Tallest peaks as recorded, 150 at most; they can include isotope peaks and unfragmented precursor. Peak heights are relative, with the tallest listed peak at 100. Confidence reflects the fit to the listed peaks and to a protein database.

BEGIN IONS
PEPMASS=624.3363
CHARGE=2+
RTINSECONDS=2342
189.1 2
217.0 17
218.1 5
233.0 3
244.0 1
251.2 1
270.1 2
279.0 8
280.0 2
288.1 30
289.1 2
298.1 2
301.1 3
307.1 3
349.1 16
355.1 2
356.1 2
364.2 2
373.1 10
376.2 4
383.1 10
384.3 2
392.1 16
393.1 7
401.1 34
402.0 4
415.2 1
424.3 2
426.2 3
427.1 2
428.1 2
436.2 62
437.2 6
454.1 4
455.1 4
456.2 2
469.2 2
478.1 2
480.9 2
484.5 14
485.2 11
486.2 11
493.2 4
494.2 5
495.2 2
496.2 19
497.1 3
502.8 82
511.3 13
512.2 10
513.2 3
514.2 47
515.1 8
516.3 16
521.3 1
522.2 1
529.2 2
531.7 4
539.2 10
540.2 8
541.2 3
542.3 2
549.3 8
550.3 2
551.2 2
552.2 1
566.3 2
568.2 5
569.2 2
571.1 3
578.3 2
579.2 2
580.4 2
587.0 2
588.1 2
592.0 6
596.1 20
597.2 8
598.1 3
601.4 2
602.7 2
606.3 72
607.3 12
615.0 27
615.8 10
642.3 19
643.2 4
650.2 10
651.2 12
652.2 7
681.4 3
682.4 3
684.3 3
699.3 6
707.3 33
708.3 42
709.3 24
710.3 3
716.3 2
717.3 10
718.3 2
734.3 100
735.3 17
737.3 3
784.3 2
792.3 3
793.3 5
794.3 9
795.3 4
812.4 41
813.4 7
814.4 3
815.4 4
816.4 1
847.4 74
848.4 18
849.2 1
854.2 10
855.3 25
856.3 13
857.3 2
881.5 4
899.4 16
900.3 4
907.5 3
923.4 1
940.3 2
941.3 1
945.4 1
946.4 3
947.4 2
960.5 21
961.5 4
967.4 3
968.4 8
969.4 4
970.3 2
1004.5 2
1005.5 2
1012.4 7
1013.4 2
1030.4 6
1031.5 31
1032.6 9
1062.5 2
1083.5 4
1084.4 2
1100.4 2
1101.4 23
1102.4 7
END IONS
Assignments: a2 (189.1), b2 (217.0), y2 (218.1), b3-H2O (270.1), b3 (288.1), y3 (349.1), a4 (373.1), b4-H2O (383.1), b4-H2O 13C (384.3), b4 (401.1), b4 13C (402.0), y4 (436.2), y4 13C (437.2), b5-H2O (496.2), b5-H2O 13C (497.1), b5 (514.2), b5 13C (515.1), y10²⁺ (516.3), y5 (549.3), y5 13C (550.3), y6 (606.3), y6 13C (607.3), b6 (642.3), b6 13C (643.2), b7-H2O (681.4), b7 (699.3), y7-H2O (716.3), y7-NH3 (717.3), y7-NH3 13C (718.3), y7 (734.3), y7 13C (735.3), b8-H2O (794.3), b8 (812.4), b8 13C (813.4), y8 (847.4), y8 13C (848.4), b9-H2O (881.5), b9 (899.4), b9 13C (900.3), y9 (960.5), y9 13C (961.5), b10-H2O (1012.4), b10 (1030.4), y10 (1031.5), y10 13C (1032.6), b11-H2O (1083.5), b11 (1101.4), b11 13C (1102.4)
Leading candidate: SEALIQGLSMAK
Est. probability: 99%
Elemental formula: C53H94N14O18S; Matched intensity: 57%; Backbone bonds with an ion: 10 of 11; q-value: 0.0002; Stretches of unproven order: S1-E2

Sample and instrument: These are CID spectra acquired on Orbitrap Fusion ETD. MS2 resolution: low (0.5 m/z tolerance). These are synthetic peptides, not a digest.